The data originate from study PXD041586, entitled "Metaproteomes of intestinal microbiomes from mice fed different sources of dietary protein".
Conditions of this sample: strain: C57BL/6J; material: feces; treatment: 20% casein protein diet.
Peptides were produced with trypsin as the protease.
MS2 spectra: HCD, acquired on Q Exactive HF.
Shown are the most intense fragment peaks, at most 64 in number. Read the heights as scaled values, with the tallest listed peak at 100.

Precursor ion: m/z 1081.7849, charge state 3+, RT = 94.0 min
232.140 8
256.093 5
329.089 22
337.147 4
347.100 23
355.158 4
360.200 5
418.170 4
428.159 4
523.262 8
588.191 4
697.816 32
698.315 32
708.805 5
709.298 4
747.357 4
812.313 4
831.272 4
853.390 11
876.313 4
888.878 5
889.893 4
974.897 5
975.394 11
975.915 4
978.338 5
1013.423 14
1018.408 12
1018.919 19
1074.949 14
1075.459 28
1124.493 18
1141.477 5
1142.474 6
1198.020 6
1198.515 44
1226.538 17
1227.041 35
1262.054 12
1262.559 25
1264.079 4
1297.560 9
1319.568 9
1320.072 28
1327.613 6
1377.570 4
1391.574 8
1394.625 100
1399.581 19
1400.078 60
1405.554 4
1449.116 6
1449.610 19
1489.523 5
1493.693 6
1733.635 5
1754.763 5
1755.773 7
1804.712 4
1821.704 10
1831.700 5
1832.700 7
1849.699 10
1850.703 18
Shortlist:
* EGC(cam)VC(cam)DAGFVLSGDTC(cam)VPVGQC(cam)GC(cam)LYQGR, carrying a sodium ion in place of a proton (+21.982 Da) at an undetermined site 0.90
Assigned peaks:
y12+	1394.625
y25++ iso1	1400.078
y10+	1198.515
y22++ iso1	1227.041
y12++ iso1	698.315
y12++	697.816
y19++ iso1	1075.459
y23++ iso1	1262.559
b3+	347.100
b3-H2O+	329.089
y25++	1399.581
y18++ iso1	1018.919
y26++ iso1	1449.610
y20++	1124.493
b17+ iso1	1850.703
y22++	1226.538
y8+	1013.423
y19++	1074.949
y23++	1262.054
y18++	1018.408
y17++ iso1	975.394
y7+	853.390
b17+	1849.699
a17+	1821.704
y11+	1297.560
y24++	1319.568
y2+	232.140
y4+	523.262
b17-H2O+ iso1	1832.700
y15+ iso1	1755.773
y21++	1198.020
y9+ iso1	1142.474
y26++	1449.116
y13+	1493.693
y15+	1754.763
y9+	1141.477
b9-H2O+	978.338
y17++	974.897
b17-H2O+	1831.700
y3+	360.200
b4-H2O+	428.159
y12-NH3+	1377.570
y13++	747.357
b8-H2O+	831.272
b5-H2O+	588.191